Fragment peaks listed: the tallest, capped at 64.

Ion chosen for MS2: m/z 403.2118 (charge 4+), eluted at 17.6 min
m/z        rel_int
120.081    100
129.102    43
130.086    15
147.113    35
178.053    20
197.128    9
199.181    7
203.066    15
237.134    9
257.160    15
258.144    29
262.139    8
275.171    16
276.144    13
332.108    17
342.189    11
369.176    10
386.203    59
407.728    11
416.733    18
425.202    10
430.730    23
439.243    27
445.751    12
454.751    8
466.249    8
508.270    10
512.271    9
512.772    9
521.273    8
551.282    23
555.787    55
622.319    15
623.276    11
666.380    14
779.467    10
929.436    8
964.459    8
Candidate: KM[+15.9949]KDVELQAFEQK
Conf.: 90%
Close rivals: nothing close
Formula: C70H116N18O23S | Monoisotopic mass: 1608.8181 Da | Precursor mass error: -0.0 ppm | Share of listed intensity explained: 54% | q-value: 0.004 | Neutral mass: 1608.818 Da | Stretches of unproven order: K1-L7, F10-E11
Matched peaks: 120.081 = imm. F, 129.102 = y1-H2O, 130.086 = y1-NH3, 147.113 = y1, 257.160 = y2-H2O, 258.144 = y2-NH3, 275.171 = y2, 276.144 = y4 2+, 386.203 = y3-H2O, 430.730 = b7 2+, 521.273 = b9-H2O 2+, 551.282 = y4, 622.319 = y5

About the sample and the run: Recorded for this sample: material: biological traces on historical clothing; extract: SDS-PAGE single band, trypsin digest. The digestion used trypsin. Source instrument: Orbitrap Astral.